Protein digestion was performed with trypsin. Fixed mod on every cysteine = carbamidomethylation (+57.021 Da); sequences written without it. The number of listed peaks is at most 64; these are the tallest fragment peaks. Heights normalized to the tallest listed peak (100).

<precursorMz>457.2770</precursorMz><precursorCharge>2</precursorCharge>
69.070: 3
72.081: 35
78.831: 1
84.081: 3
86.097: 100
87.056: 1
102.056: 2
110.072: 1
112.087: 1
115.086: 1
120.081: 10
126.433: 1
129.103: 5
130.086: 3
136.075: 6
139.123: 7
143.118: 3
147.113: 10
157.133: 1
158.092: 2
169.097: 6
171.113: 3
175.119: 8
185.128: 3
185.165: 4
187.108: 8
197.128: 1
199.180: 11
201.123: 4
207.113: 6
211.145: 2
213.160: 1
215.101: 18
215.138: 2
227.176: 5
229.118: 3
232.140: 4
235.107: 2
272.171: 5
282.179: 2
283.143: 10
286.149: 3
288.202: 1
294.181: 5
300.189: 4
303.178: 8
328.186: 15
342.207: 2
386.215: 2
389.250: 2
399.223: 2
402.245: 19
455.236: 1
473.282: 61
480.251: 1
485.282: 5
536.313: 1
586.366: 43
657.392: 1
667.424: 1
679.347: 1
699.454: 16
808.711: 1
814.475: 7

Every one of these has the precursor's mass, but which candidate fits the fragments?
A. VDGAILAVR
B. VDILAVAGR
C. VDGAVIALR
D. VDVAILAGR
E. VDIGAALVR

Best fit: B

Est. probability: 99%
Peak assignments: 86.097 Imm-L/I, 473.282 y5, 586.366 y6, 72.081 Imm-V, 402.245 y4, 215.101 b2, 699.454 y7, 328.186 b3, 199.180 IL-28 internal, 187.108 a2, 175.119 y1, 303.178 y3, 814.475 y8, 227.176 IL internal, 201.123 DI-28 internal, 300.189 a3, 232.140 y2, 286.149 y3-17, 143.118 AV-28 internal, 171.113 AV internal, 185.128 LA internal, 229.118 DI internal, 158.092 y1-17, 157.133 LA-28 internal, 112.087 Imm-R-17